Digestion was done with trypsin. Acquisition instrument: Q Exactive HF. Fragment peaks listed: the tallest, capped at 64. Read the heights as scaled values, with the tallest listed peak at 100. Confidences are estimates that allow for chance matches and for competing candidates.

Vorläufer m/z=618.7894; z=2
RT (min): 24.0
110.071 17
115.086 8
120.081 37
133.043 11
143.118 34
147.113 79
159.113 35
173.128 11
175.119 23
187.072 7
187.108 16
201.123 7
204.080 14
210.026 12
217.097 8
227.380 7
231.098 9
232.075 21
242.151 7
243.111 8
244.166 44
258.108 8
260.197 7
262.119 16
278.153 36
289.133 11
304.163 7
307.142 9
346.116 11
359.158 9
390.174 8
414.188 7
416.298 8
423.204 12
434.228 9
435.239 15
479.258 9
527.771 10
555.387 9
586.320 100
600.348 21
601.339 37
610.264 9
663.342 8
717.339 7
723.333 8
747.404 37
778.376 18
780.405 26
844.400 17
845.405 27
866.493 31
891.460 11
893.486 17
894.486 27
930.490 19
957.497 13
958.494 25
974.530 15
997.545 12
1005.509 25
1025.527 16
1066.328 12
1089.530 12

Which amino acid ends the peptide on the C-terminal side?
Lysine, i.e. K.

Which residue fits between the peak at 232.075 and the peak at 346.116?
The difference is 114.041, which corresponds to asparagine (N), residue mass 114.043.

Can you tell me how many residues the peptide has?
The peptide is 10 residues long.

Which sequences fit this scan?
AC(cam)NLDDIC(cam)KK (prob. 98%)

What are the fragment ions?
147.113 is y1+; 435.239 is y3+; 778.376 is y6+; 891.460 is y7+; 1005.509 is y8+; 232.075 is b2+; 346.116 is b3+; 204.080 is a2+; 133.043 is immonium C(cam)